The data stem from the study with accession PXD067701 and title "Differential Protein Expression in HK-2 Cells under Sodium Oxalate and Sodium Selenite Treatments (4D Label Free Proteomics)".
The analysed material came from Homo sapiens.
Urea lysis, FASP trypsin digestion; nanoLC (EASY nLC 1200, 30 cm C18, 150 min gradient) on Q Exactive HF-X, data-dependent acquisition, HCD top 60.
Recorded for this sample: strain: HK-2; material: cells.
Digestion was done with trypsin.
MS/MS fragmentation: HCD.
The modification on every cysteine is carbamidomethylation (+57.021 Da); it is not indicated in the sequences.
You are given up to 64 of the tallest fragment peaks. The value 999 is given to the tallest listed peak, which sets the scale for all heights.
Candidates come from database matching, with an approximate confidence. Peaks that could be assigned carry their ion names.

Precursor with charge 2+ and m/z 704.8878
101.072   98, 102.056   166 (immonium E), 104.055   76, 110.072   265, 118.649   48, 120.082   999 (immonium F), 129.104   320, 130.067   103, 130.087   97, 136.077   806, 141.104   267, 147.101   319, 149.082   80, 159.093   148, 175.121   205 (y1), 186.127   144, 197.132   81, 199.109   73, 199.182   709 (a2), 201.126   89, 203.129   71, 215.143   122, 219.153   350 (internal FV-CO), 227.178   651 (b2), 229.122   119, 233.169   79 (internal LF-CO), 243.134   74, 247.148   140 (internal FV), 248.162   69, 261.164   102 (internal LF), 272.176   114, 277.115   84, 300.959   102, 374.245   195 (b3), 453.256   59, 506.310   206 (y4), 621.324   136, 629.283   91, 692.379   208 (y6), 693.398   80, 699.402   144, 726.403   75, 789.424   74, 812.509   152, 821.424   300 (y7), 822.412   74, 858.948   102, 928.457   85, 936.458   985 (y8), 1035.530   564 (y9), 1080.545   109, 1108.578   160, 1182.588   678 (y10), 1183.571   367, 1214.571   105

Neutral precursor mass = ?
Neutral mass = 2 × (m/z − 1.00728) = 1407.761 Da.

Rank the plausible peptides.
LLFVDEADAFLR 99%

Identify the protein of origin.
ATPase family AAA domain-containing protein 3A (ATAD3A, Q9NVI7), residues 407 to 418; the same sequence is also encoded elsewhere (other genes: 1).

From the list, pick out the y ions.
y1, y4, y6, y7, y8, y9 and y10.